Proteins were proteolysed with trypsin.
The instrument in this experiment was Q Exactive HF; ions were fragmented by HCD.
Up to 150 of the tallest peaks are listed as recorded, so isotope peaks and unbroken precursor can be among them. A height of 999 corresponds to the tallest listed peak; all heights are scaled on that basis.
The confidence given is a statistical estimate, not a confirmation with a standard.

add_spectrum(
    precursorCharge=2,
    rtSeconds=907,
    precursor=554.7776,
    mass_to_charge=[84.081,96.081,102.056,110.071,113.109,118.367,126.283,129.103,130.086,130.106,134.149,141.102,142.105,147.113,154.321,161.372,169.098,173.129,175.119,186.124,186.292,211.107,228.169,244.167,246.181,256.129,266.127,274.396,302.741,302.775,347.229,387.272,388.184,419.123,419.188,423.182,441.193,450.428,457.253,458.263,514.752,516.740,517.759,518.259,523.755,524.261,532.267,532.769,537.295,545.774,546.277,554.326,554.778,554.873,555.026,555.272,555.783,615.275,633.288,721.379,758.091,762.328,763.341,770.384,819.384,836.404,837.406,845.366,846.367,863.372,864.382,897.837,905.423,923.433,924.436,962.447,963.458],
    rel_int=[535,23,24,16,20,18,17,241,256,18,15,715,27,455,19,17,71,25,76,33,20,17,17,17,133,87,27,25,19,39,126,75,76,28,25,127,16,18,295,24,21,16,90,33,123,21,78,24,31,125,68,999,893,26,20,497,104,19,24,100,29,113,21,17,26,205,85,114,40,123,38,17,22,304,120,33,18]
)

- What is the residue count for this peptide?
  Residues: 10.

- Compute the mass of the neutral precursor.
  That works out to 1107.541 Da: (m/z − 1.00728) × 2.

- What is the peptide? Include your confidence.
  K[+57.0215]SDGSTETVK
Confidence: 85%
Runners-up: [+57.0215]-KSDGSTETVK (prob. 5%)

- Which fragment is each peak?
  84.081 K-NH3 immonium, 102.056 E immonium, 129.103 y1-H2O, 130.086 y1-NH3, 130.106 y1-H2O isotope, 147.113 y1, 228.169 y2-H2O, 246.181 y2, 256.129 b2-NH3, 347.229 y3, 388.184 b3, 423.182 b8-H2O 2+, 458.263 y4-H2O, 545.774 precursor-H2O 2+, 546.277 precursor-H2O 2+ isotope, 554.778 precursor 2+, 615.275 b6-H2O, 633.288 b6, 721.379 y7, 762.328 b7, 819.384 y8-NH3, 836.404 y8, 837.406 y8 isotope, 845.366 b8-H2O, 846.367 b8-H2O isotope, 863.372 b8, 864.382 b8 isotope, 905.423 y9-H2O, 923.433 y9, 924.436 y9 isotope, 962.447 b9, 963.458 b9 isotope

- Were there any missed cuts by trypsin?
  Zero missed sites.

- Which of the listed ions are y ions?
  y1, y2, y3, y7, y8 and y9.